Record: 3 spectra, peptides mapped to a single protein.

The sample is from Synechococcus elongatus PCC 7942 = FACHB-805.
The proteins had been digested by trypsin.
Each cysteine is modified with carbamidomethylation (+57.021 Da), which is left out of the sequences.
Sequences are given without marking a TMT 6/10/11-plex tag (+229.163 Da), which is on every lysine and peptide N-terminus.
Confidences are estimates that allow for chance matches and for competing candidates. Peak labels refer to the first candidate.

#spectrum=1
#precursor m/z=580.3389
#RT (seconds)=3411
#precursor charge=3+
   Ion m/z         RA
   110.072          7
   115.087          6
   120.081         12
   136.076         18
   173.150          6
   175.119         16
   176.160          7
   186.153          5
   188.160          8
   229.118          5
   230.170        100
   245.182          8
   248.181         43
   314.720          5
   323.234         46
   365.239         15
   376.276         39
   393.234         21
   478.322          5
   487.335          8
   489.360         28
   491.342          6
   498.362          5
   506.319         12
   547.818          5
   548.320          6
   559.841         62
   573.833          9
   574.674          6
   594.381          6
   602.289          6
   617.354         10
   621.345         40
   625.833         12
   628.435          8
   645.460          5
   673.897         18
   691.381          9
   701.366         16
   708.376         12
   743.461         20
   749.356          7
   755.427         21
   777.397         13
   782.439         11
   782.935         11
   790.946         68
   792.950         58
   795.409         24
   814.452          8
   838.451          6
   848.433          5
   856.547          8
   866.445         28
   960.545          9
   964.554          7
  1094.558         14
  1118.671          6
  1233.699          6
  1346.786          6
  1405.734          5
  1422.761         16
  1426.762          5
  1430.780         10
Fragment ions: 376.276 is y1 +K; 489.360 is y2 +L; 245.182 is y2++; 645.460 is y3 +R; 323.234 is y3++; 1118.671 is y8; 559.841 is y8++; 1233.699 is y9 +D; 617.354 is y9++; 1346.786 is y10 +L; 673.897 is y10++; 393.234 is b1 +Y; 506.319 is b2 +L; 621.345 is b3 +D; 708.376 is b4 +S; 795.409 is b5 +S; 866.445 is b6 +A; 1094.558 is b8 +LD; 625.833 is b9++ +R; 628.435 is y3-NH3; 314.720 is y3-NH3++; 743.461 is y4-NH3; 856.547 is y5-NH3; 777.397 is b5-H2O; 848.433 is b6-H2O; 365.239 is a1; 478.322 is a2; 838.451 is a6; 229.118 is LD internal; 136.076 is immonium Y; 230.170 is intact tag
Candidates:
- YLDSSALDRLK (99%)

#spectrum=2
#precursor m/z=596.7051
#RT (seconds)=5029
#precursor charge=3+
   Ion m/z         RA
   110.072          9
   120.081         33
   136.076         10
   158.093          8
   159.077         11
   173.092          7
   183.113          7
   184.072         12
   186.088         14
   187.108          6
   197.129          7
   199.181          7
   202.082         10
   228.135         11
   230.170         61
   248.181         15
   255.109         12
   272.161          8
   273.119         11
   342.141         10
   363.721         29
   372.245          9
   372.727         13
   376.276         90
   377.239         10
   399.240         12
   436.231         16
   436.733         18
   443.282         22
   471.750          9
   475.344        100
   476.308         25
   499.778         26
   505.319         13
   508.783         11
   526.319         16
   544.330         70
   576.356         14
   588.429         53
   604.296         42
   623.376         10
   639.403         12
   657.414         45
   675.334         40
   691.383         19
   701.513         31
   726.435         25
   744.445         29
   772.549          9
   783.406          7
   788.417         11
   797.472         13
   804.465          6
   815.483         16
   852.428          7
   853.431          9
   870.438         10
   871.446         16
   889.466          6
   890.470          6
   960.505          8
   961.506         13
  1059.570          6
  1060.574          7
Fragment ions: 376.276 is y1 +K; 475.344 is y2 +V; 588.429 is y3 +I; 701.513 is y4 +L; 772.549 is y5 +A; 372.245 is b2 +AA; 443.282 is b3 +A; 544.330 is b4 +T; 657.414 is b5 +I; 744.445 is b6 +S; 815.483 is b7 +A; 526.319 is b4-H2O; 639.403 is b5-H2O; 726.435 is b6-H2O; 797.472 is b7-H2O; 158.093 is AN-CO internal; 159.077 is SA internal; 173.092 is AT internal; 184.072 is NS-H2O internal; 186.088 is AN internal; 202.082 is NS internal; 255.109 is SAN-H2O internal; 272.161 is ISA internal; 273.119 is SAN internal; 230.170 is intact tag
Candidates:
- AAATISANSALIVK (99%)

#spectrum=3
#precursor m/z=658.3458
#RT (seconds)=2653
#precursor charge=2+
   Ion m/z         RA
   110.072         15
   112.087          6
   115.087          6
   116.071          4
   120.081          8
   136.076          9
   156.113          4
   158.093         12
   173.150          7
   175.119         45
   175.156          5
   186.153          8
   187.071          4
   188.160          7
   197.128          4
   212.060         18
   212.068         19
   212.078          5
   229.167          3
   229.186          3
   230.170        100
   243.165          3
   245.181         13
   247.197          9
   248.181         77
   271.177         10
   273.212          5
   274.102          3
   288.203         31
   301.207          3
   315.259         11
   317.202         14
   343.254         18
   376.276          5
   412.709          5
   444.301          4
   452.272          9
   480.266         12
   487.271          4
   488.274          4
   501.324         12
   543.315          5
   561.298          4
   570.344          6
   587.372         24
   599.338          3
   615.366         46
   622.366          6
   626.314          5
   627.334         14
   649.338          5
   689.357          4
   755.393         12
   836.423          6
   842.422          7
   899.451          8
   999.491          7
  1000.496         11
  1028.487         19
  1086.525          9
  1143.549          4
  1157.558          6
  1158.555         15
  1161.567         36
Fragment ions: 175.119 is y1 +R; 288.203 is y2 +L; 561.298 is y5 +SGE; 689.357 is y6 +Q; 836.423 is y7 +F; 999.491 is y8 +Y; 317.202 is b1 +S; 480.266 is b2 +Y; 627.334 is b3 +F; 755.393 is b4 +Q; 842.422 is b5 +S; 899.451 is b6 +G; 1028.487 is b7 +E; 158.093 is y1-NH3; 271.177 is y2-NH3; 452.272 is a2; 599.338 is a3; 1000.496 is a7; 649.338 is precursor-H2O++; 274.102 is SGE internal; 112.087 is immonium R-NH3; 120.081 is immonium F; 136.076 is immonium Y; 230.170 is intact tag
Candidates:
- SYFQSGELR (99%)

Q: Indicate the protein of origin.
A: Allophycocyanin beta chain (apcB, P06113, Synechococcus sp.).

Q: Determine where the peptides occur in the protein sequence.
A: YLDSSALDRLK (18-28), SYFQSGELR (29-37), AAATISANSALIVK (40-53).

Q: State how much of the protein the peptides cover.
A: Coverage by residue: 34 of 161 (21%).